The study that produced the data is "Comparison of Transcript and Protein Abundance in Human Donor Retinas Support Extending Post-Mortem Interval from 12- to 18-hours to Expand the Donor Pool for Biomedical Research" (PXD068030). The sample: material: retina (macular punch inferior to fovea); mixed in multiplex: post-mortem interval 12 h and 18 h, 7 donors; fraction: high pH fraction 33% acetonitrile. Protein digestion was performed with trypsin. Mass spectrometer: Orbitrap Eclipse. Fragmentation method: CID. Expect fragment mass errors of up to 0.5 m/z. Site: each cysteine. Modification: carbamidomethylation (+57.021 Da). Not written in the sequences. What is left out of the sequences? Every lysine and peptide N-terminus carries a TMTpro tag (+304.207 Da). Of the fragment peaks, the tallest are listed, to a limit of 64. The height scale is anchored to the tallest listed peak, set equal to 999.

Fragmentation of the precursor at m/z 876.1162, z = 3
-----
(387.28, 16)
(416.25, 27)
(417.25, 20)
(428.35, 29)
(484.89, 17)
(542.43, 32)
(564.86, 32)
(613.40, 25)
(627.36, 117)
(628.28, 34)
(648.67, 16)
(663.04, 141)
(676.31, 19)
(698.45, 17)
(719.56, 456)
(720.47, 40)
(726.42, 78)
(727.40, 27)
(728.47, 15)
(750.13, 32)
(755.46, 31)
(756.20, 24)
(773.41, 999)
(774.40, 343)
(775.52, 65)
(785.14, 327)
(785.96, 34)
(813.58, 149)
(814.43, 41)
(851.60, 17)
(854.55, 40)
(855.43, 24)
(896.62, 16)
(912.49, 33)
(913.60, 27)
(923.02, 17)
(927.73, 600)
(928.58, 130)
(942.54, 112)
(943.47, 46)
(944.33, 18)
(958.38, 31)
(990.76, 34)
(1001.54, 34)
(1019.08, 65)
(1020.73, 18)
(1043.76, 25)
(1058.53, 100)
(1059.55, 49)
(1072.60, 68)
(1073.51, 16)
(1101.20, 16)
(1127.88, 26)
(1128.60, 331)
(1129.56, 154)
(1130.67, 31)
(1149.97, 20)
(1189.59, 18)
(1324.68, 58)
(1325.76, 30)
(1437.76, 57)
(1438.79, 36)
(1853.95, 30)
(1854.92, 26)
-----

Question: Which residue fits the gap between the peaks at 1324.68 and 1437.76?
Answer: The peaks are 113.08 apart, matching leucine or isoleucine (L/I) with residue mass 113.08.

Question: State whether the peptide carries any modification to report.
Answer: Negative.

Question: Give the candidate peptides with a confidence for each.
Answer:
  EFFDVWPVLMGEVPPYSGPR	0.99

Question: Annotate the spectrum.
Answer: [(416.25, "y4"), (663.04, "b8^2"), (676.31, "y6"), (719.56, "b9^2"), (750.13, "y14^2"), (755.46, "y7-18"), (773.41, "y7"), (774.40, "y7 iso1"), (785.14, "b10^2"), (813.58, "b11^2"), (854.55, "y8-18"), (927.73, "b13^2"), (942.54, "b5"), (943.47, "b5 iso1"), (1001.54, "y9"), (1058.53, "y10"), (1059.55, "y10 iso1"), (1128.60, "b6"), (1129.56, "b6 iso1"), (1189.59, "y11"), (1324.68, "b8"), (1325.76, "b8 iso1"), (1437.76, "b9"), (1438.79, "b9 iso1"), (1853.95, "b13"), (1854.92, "b13 iso1")]

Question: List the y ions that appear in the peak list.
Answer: y4, y6, y7, y9, y10, y11 and y14.

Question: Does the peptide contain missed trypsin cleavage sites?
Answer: No missed sites.